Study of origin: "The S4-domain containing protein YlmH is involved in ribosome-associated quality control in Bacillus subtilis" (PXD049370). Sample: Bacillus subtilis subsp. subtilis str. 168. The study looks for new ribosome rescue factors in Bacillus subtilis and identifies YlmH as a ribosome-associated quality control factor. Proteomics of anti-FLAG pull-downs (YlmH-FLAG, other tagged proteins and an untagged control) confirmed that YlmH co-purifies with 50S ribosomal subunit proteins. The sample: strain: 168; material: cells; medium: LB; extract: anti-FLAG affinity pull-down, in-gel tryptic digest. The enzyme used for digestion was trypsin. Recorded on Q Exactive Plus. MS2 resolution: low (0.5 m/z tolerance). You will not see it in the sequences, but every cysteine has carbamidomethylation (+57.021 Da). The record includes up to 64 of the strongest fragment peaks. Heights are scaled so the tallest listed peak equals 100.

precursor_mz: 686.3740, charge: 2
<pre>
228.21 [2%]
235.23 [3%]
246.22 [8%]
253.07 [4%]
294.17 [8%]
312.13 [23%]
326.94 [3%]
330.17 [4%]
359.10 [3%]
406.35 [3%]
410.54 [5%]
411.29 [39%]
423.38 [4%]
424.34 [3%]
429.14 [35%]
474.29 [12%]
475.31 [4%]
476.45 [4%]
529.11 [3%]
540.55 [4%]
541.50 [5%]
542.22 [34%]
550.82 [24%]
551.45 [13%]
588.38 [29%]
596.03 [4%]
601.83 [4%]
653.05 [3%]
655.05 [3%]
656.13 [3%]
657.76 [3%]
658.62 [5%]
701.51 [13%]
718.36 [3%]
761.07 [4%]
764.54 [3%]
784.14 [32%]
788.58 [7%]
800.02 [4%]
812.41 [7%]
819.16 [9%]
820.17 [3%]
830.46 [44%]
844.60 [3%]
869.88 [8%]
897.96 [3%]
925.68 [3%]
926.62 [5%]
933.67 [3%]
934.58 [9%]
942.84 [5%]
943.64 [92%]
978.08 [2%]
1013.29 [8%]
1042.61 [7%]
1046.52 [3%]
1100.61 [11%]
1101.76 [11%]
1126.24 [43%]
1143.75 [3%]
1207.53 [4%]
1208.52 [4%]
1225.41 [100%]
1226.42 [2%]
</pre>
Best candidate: (fo)-EATVLELNDLVK
How sure: 90%
Close rivals: none
PTMs: formylation on the N-terminus | Molecular formula: C60H102N14O22 | Error: +3.0 ppm | Explained intensity: 67% | Bond coverage: 10 of 11 | Precursor neutral mass: 1370.733 Da | Order not shown by the fragments: E1-A2
Fragment ions:
ion	m/z
b11	1225.41
y8	943.64
y7	830.46
b4-H2O	411.29
b4	429.14
b5	542.22
b7	784.14
y5	588.38
b3-H2O	312.13
y6	701.51
y4	474.29
y2	246.22
b9	1013.29
y9	1042.61
y7-H2O	812.41
b11-NH3	1208.52
y4 M+1	475.31
b11-H2O	1207.53
b3	330.17
y10	1143.75
y3	359.10
y2-H2O	228.21
b11 M+1	1226.42